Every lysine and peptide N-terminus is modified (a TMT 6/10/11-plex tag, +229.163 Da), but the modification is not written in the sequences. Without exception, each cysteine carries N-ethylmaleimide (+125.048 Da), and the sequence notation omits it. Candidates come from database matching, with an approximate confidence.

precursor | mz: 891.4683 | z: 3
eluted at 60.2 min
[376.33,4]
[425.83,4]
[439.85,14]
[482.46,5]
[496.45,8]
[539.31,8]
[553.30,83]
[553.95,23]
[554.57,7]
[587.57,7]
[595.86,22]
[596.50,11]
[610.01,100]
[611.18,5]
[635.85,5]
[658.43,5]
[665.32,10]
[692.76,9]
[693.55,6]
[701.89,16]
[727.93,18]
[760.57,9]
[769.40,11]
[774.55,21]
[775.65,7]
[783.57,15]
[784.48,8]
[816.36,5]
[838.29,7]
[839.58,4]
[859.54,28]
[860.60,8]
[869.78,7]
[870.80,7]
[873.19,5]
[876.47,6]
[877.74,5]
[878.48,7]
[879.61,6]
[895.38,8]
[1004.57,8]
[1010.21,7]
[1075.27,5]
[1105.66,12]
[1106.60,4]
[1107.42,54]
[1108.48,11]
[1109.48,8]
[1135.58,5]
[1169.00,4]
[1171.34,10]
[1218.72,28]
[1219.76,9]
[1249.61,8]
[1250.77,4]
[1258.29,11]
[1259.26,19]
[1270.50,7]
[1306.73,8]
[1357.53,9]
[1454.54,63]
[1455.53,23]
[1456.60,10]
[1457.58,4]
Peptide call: KYQLNLPSYPDTECVYR [secure]
Modifications: only the fixed ones; Molecular formula: C116[13C]8H188N26[15N]2O35S; Calculated monoisotopic mass: 2671.3722 Da; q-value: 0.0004; Species: Mus musculus
Fragment ions:
- b3 2+, 439.85
- b4 2+, 496.45
- b5 2+, 553.30
- b6 2+, 610.01
- y9 2+, 635.85
- b7 2+, 658.43
- y4, 665.32
- b8 2+, 701.89
- y11 2+, 727.93
- b9-H2O 2+, 774.55
- b9 2+, 783.57
- b3, 878.48
- y6, 895.38
- b13 2+, 1004.57
- b5, 1105.66
- b5 M+1, 1106.60
- y8, 1107.42
- y8 M+1, 1108.48
- b6, 1218.72
- b6 M+1, 1219.76
- b16 2+, 1249.61
- y9, 1270.50
- y10, 1357.53
- y11, 1454.54
- y11 M+1, 1455.53

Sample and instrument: The sample originates from Mus musculus. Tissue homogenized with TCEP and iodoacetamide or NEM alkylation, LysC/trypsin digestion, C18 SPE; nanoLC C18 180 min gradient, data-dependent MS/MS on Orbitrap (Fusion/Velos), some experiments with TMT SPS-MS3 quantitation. The protease here was trypsin. Instrument: LTQ Orbitrap Velos (fragmentation by CID). MS2 resolution: low (0.5 m/z tolerance).